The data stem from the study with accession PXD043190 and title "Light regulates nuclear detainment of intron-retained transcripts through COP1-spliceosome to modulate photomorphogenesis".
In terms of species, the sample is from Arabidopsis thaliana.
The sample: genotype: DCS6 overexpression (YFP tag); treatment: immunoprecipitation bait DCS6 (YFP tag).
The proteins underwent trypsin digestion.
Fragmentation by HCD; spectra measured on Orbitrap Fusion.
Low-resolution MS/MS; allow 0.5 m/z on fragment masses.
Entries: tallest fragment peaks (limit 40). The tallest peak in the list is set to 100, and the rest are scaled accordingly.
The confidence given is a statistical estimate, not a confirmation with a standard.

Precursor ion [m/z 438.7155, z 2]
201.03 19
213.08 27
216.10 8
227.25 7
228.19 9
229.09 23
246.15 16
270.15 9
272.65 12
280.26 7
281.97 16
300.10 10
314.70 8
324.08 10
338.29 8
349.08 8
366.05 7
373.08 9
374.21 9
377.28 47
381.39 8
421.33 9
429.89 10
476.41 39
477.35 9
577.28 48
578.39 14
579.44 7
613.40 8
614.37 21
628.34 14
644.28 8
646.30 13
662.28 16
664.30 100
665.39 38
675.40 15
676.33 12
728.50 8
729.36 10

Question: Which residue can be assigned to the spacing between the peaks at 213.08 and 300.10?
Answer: A difference of 87.02 is observed; it matches serine (S), residue mass 87.03.

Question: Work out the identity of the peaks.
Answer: y2 = 246.15, y3 = 377.28, y4 = 476.41, y5 = 577.28, y6 = 664.30, y7^2+ = 381.39, b2 = 213.08, b3 = 300.10, y2-18 = 228.19, y2-17 = 229.09, y5-18^2+ = 280.26, y6-18 = 646.30, b6-18 = 613.40, precursor-18^2+ = 429.89, y4 iso1 = 477.35, y5 iso1 = 578.39, y6 iso1 = 665.39

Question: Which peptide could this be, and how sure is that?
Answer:
  DPSTVMAR (0.99)

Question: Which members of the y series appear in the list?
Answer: y2, y3, y4, y5, y6 and y7.